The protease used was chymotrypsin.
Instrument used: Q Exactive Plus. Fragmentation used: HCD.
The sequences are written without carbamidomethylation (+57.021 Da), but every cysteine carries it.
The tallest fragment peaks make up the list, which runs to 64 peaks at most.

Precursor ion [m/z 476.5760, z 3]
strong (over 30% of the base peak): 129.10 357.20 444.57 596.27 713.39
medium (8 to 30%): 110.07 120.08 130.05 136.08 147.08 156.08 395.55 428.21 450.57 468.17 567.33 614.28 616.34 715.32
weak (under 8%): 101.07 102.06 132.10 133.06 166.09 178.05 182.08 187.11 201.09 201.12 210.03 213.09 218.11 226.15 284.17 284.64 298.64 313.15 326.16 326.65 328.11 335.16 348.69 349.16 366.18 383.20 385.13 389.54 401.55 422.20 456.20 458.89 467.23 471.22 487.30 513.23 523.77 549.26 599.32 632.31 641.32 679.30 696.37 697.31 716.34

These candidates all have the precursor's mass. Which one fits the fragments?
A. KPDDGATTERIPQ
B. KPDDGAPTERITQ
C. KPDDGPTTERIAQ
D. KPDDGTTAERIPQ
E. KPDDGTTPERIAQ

The answer is E.

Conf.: 0.99
Peak labels:
m/z 101.07: immonium Q
m/z 102.06: immonium E
m/z 130.05: y1-NH3
m/z 147.08: y1
m/z 201.09: y2-NH3
m/z 213.09: int PD
m/z 218.11: y2
m/z 226.15: b2
m/z 298.64: b6-H2O 2+
m/z 328.11: int PDD
m/z 348.69: y6-NH3 2+
m/z 349.16: b7-H2O 2+
m/z 357.20: y6 2+
m/z 383.20: int PER
m/z 385.13: int PDDG
m/z 456.20: b4
m/z 487.30: y4
m/z 513.23: b5
m/z 549.26: b10 2+
m/z 567.33: int PERIA
m/z 596.27: b6-H2O
m/z 599.32: y5-NH3
m/z 614.28: b6
m/z 616.34: y5
m/z 641.32: b12 2+
m/z 696.37: y6-NH3
m/z 697.31: b7-H2O
m/z 713.39: y6